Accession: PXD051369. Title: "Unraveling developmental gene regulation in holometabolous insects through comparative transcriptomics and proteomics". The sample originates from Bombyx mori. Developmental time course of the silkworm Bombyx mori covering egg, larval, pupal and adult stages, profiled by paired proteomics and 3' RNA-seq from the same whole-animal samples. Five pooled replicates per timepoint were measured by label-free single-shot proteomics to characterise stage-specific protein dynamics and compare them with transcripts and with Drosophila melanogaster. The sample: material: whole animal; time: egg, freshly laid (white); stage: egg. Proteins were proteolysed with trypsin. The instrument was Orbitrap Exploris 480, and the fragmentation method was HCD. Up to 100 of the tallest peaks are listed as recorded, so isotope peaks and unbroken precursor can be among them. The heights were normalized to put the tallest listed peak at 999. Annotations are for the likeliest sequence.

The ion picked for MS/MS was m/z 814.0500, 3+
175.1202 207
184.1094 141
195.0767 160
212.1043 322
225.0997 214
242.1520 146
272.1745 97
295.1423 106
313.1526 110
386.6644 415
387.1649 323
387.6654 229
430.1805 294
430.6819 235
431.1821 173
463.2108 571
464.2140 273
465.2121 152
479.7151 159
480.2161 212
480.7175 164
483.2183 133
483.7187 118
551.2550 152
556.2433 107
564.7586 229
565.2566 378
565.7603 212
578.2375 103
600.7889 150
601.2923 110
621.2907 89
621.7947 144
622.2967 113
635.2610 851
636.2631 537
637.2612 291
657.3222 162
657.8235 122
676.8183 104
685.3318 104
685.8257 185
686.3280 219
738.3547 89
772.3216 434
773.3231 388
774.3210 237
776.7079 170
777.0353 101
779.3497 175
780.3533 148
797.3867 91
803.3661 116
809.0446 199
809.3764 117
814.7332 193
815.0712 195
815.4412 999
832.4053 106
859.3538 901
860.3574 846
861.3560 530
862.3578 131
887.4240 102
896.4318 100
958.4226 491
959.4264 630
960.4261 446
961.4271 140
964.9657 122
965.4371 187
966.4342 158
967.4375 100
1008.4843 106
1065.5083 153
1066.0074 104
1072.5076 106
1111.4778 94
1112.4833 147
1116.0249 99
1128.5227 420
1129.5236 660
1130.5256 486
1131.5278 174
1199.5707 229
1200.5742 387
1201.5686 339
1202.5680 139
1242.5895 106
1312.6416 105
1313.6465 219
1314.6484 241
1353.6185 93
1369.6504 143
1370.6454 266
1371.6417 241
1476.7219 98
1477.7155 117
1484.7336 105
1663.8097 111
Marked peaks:
175.12 → y1 +R
463.21 → y4 +GC[+57.0215]A
578.24 → y5 +D
635.26 → y6 +G
772.32 → y7 +H
386.66 → y7(2+)
859.35 → y8 +S
430.18 → y8(2+)
958.42 → y9 +V
479.72 → y9(2+)
1128.52 → y11 +GI
1199.57 → y12 +A
1312.64 → y13 +L
738.35 → y14(2+) +Y
212.10 → b2 +NP
313.15 → b3 +T
779.35 → b7
965.44 → b8 +W
483.22 → b8(2+)
564.76 → b9(2+) +Y
621.29 → b10(2+) +L
1369.65 → b12 +AG
685.33 → b12(2+)
195.08 → b2-17
295.14 → b3-18
1111.48 → b9-17
556.24 → b9-17(2+)
676.82 → b12-17(2+)
184.11 → a2
225.10 → int(SH)
242.15 → int(LAG)
387.16 → y7(2+) iso1
387.67 → y7(2+) iso2
430.68 → y8(2+) iso1
431.18 → y8(2+) iso2
464.21 → y4 iso1
483.72 → b8(2+) iso1
636.26 → y6 iso1
637.26 → y6 iso2
773.32 → y7 iso1
774.32 → y7 iso2
780.35 → b7 iso1
860.36 → y8 iso1
861.36 → y8 iso2
862.36 → y8 iso3
966.43 → b8 iso1
967.44 → b8 iso2
Possible identities: {"NPTNSHQWYLAGIVSHGDGC[+57.0215]AR": 0.99}
Mods: carbamidomethylation on C20
Error: +5.9 ppm
Intensity explained: 54%
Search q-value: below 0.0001
Observed mass: 2439.128 Da
Residues whose order the peaks leave open: N1-P2, N4-Q7, G19-A21